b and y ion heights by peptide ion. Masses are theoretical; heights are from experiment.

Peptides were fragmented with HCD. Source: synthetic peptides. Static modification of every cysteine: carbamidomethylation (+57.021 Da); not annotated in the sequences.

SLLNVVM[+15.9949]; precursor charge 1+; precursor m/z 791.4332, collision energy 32
166.0532 54 = y1
201.1234 70 = b2
265.1216 100 = y2
314.2074 44 = b3
364.1901 15 = y3
428.2504 85 = b4
478.2330 12 = y4
527.3188 96 = b5
591.3171 4 = y5
626.3872 10 = b6

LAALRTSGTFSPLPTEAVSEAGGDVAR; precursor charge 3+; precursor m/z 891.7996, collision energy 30
175.1190 7 = y1
185.1284 6 = b2
246.1561 5 = y2
256.1656 4 = b3
345.2245 18 = y3
460.2514 4 = y4
517.2729 12 = y5
525.3508 3 = b5
553.3036 6 = b11²⁺
574.2944 47 = y6
601.8300 14 = b12²⁺
626.3984 2 = b6
645.3315 46 = y7
658.3721 5 = b13²⁺
679.8309 40 = y14²⁺
706.8984 2 = b14²⁺
713.4304 3 = b7
770.4519 4 = b8
774.3741 28 = y8
784.8994 3 = y16²⁺
821.9436 4 = b16²⁺
857.4622 8 = b17²⁺
861.4061 100 = y9
871.4996 10 = b9
906.9963 2 = b18²⁺
960.4745 38 = y10
1018.5680 17 = b10
1031.5116 30 = y11
1105.6000 42 = b11
1160.5542 13 = y12
1202.6528 4 = b12
1261.6019 10 = y13
1315.7368 80 = b13
1358.6547 58 = y14
1471.7388 2 = y15
1568.7915 2 = y16

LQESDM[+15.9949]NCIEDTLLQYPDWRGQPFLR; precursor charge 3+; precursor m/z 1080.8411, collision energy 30
175.1190 22 = y1
242.1499 100 = b2
371.1925 28 = b3
437.2563 4 = y7²⁺
458.2245 4 = b4
530.2960 84 = y8²⁺
532.3242 13 = y4
573.2515 4 = b5
587.8094 3 = y9²⁺
636.3358 82 = y10²⁺
717.4042 13 = y6
717.8675 71 = y11²⁺
720.2869 4 = b6
781.8968 42 = y12²⁺
834.3298 4 = b7
838.4388 42 = y13²⁺
894.9808 17 = y14²⁺
945.5047 89 = y15²⁺
1003.0181 50 = y16²⁺
1059.5847 63 = y8
1067.5394 83 = y17²⁺
1124.0814 62 = y18²⁺
1204.0968 38 = y19²⁺
1261.1183 39 = y20²⁺
1334.6360 17 = y21²⁺
1392.1494 5 = y22²⁺
1500.1868 32 = y24²⁺

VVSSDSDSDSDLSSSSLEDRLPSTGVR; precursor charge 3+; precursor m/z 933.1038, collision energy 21
199.1441 100 = b2
286.1761 20 = b3
373.2082 5 = b4
443.2669 5 = y8²⁺
488.2351 18 = b5
565.3016 5 = y10²⁺
575.2672 5 = b6
616.3413 5 = y6
665.3597 2 = y12²⁺
690.2941 7 = b7
708.8757 5 = y13²⁺
752.3917 9 = y14²⁺
795.9077 16 = y15²⁺
852.4498 11 = y16²⁺
892.3530 2 = b9
909.9633 9 = y17²⁺
953.4792 18 = y18²⁺
1010.9927 16 = y19²⁺
1054.5088 30 = y20²⁺
1112.0222 20 = y21²⁺
1155.5382 34 = y22²⁺
1213.0516 20 = y23²⁺
1256.5677 20 = y24²⁺
1300.0837 100 = y25²⁺

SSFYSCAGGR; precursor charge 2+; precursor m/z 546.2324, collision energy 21
175.0713 18 = b2
175.1190 2 = y1
232.1404 5 = y2
289.1619 12 = y3
304.1345 52 = y6²⁺
322.1397 30 = b3
360.1990 11 = y4
385.6661 8 = y7²⁺
459.2003 89 = y8²⁺
485.2031 17 = b4
502.7164 9 = y9²⁺
520.2296 26 = y5
572.2351 5 = b5
607.2617 100 = y6
732.2657 3 = b6
770.3250 86 = y7
803.3029 3 = b7
917.3934 28 = y8

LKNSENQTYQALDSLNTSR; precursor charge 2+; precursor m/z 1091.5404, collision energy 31
175.1190 14 = y1
242.1863 25 = b2
262.1510 15 = y2
356.2292 25 = b3
363.1987 15 = y3
443.2613 8 = b4
477.2416 32 = y4
572.3038 16 = b5
590.3256 15 = y5
677.3577 100 = y6
686.3468 13 = b6
792.3846 53 = y7
814.4053 14 = b7
905.4687 49 = y8
915.4531 10 = b8
970.9509 2 = y17²⁺
976.5058 69 = y9
1034.9983 17 = y18²⁺
1078.5164 9 = b9
1104.5643 50 = y10
1206.5750 8 = b10
1267.6277 58 = y11
1277.6121 9 = b11
1368.6754 56 = y12
1390.6962 6 = b12
1496.7340 23 = y13
1505.7230 10 = b13
1610.7769 31 = y14
1705.8391 2 = b15
1739.8195 10 = y15
1819.8821 2 = b16
1826.8516 17 = y16
1940.8944 12 = y17

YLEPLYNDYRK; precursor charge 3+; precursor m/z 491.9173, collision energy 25
233.6423 1 = y3²⁺
277.1547 27 = b2
348.1772 2 = y5²⁺
406.1973 5 = b3
429.7089 5 = y6²⁺
466.2773 7 = y3
486.2509 6 = y7²⁺
503.2500 2 = b4
534.7773 100 = y8²⁺
581.3042 4 = y4
599.2986 47 = y9²⁺
616.3341 2 = b5
655.8406 24 = y10²⁺
695.3471 10 = y5
858.4105 10 = y6
971.4945 3 = y7
1068.5472 3 = y8

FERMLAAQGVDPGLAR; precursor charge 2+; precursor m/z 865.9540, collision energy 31
175.1190 5 = y1
433.2194 2 = b3
513.3143 100 = y5
727.8984 3 = y14²⁺
784.4312 1 = y8
983.5269 1 = y10
1054.5640 1 = y11
1218.5936 58 = b11
1298.6885 1 = y13

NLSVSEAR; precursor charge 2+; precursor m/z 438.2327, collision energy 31
175.1190 10 = y1
228.1343 14 = b2
246.1561 23 = y2
315.1663 4 = b3
375.1987 6 = y3
462.2307 29 = y4
561.2991 23 = y5
648.3311 100 = y6
761.4152 2 = y7